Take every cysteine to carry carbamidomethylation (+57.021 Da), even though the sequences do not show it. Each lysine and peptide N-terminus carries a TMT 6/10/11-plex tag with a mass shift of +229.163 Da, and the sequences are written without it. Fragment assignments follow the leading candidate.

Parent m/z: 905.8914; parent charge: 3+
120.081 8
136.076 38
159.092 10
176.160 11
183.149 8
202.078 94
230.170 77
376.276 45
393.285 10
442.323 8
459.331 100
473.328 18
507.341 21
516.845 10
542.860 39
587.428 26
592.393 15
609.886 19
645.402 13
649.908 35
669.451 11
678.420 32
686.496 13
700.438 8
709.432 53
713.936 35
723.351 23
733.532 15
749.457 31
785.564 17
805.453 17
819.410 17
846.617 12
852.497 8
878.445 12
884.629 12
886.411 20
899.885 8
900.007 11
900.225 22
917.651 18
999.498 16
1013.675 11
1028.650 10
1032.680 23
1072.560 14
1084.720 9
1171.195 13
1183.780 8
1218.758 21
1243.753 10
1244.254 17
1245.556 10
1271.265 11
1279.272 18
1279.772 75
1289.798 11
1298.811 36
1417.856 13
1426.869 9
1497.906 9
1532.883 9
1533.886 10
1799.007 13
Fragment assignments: imm W at 159.092 | intact tag at 230.170 | y1 at 376.276 | b3^2 at 393.285 | y4^2 at 459.331 | b5^2 at 507.341 | y5^2 at 516.845 | b6^2 at 542.860 | b1 at 587.428 | b7^2 at 592.393 | y6^2 at 609.886 | y7^2 at 645.402 | b8^2 at 649.908 | b9^2 at 678.420 | b2 at 686.496 | y9^2 at 709.432 | b10^2 at 713.936 | y2 at 733.532 | b11^2 at 749.457 | b3 at 785.564 | y3 at 846.617 | b4 at 884.629 | precursor-H2O^3 at 899.885 | b13^2 at 900.007 | precursor-H2O^3 isotope at 900.225 | y4 at 917.651 | b5 at 1013.675 | y5 at 1032.680 | b6 at 1084.720 | b7 at 1183.780 | y6 at 1218.758 | y7 at 1289.798 | b8 at 1298.811 | y9 at 1417.856 | b10 at 1426.869 | b11 at 1497.906 | y10 at 1532.883 | y10 isotope at 1533.886 | b13 at 1799.007
First choice: KVVVEAVN[+0.9840]GAAWDALKK (99%)
Formula: C114[13C]16H215N25[15N]4O32
Calculated monoisotopic mass: 2714.6506 Da
Matched intensity: 64%
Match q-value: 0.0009

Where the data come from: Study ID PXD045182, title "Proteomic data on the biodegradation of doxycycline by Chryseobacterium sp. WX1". Biological source: Chryseobacterium sp. P567. Sample details: strain: WX1; material: cells; time: 24 h; medium: doxycycline degradation medium. Digested with trypsin. Instrument used: Orbitrap Exploris 480. Fragmentation used: HCD.